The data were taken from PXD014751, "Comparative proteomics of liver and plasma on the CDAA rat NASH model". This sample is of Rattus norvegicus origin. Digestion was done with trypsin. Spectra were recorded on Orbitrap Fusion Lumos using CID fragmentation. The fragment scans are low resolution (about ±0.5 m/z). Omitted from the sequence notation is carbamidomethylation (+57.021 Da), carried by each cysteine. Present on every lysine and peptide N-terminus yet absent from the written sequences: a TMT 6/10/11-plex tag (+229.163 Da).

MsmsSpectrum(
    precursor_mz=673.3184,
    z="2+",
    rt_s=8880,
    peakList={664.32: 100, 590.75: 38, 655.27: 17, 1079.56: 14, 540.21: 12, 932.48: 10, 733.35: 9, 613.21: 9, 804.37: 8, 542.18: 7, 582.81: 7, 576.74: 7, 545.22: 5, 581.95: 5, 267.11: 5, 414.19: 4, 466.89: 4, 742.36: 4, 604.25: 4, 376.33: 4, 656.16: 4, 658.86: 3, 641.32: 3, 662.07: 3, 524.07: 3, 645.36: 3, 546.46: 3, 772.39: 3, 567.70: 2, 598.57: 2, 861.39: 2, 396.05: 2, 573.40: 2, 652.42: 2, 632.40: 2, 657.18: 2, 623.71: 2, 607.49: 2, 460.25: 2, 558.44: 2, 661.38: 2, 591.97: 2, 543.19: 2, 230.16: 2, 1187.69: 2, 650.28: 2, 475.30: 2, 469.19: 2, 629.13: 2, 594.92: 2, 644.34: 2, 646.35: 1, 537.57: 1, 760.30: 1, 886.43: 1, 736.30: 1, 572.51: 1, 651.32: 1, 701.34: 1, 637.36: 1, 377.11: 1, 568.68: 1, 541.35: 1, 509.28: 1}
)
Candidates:
1) CTLEAGAM(+15.99)TF - 0.99
Modifications: oxidation on M8; Formula: C54[13C]4H93N12[15N]O19S2; Monoisotopic mass: 1344.6257 Da; Cleavages seen: 6 of 9; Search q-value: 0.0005; Order not fixed by the main ion series: C1-L3, T9-F10
Assigned peaks: 267.11 = y2, 396.05 = y3-H2O, 414.19 = y3, 542.18 = y5, 543.19 = y5 iso1, 604.25 = b3, 613.21 = y6, 664.32 = parent-H2O^2, 733.35 = b4, 742.36 = y7, 804.37 = b5, 861.39 = b6, 932.48 = b7, 1079.56 = b8